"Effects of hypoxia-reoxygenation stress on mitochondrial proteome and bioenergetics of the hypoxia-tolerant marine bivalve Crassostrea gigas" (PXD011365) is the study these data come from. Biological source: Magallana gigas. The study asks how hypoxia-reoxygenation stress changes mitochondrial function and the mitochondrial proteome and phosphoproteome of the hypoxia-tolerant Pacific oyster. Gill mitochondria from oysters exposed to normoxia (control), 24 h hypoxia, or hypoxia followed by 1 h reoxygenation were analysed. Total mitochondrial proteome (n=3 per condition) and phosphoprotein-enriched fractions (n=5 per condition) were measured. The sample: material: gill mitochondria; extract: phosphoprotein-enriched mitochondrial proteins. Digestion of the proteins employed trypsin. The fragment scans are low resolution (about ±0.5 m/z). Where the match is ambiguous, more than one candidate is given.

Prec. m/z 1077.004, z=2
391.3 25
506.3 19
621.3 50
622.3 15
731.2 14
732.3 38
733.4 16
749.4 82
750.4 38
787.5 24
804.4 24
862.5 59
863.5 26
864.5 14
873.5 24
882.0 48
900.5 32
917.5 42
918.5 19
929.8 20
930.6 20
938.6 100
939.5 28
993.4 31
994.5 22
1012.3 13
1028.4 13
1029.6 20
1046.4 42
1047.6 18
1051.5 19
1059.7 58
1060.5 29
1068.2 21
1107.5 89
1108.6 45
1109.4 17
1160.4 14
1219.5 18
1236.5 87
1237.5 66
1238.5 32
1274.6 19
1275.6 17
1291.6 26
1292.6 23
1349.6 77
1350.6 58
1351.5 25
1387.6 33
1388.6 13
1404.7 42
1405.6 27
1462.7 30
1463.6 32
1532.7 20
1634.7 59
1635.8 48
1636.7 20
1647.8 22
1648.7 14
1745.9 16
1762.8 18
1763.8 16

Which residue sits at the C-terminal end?
That is lysine (K).

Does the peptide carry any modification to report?
Nope.

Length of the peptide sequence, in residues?
Peptide length = 18 residues.

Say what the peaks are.
b(3): 391.3
y(4): 506.3
y(5): 621.3
y(5) isotope: 622.3
y(6)-H2O: 731.2
y(12) 2+ or y(6)-NH3: 732.3
y(6): 749.4
y(6) isotope: 750.4
b(7)-NH3: 787.5
b(7): 804.4
y(7): 862.5
y(7) isotope: 863.5
y(15) 2+: 882.0
b(8)-NH3: 900.5
b(8): 917.5
b(8) isotope: 918.5
y(16) 2+: 938.6
y(8): 993.4
y(8) isotope: 994.5
b(9)-H2O: 1028.4
b(9)-NH3: 1029.6
b(9): 1046.4
b(9) isotope: 1047.6
prec-H2O 2+: 1068.2
y(9): 1107.5
y(9) isotope: 1108.6
b(10): 1160.4
y(10)-NH3: 1219.5
y(10): 1236.5
y(10) isotope: 1237.5
b(11)-NH3: 1274.6
b(11)-NH3 isotope: 1275.6
b(11): 1291.6
b(11) isotope: 1292.6
y(11): 1349.6
y(11) isotope: 1350.6
b(12)-NH3: 1387.6
b(12)-NH3 isotope: 1388.6
b(12): 1404.7
b(12) isotope: 1405.6
y(12): 1462.7
y(12) isotope: 1463.6
b(13): 1532.7
y(14): 1634.7
y(14) isotope: 1635.8
b(14): 1647.8
b(14) isotope: 1648.7
y(15): 1762.8
y(15) isotope: 1763.8

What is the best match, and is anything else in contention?
- NYLQGDLLENMIQDNMNK (confidence 0.99)

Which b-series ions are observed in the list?
b3, b7, b8, b9, b10, b11, b12, b13 and b14.

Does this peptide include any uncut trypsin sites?
Missed sites: 0.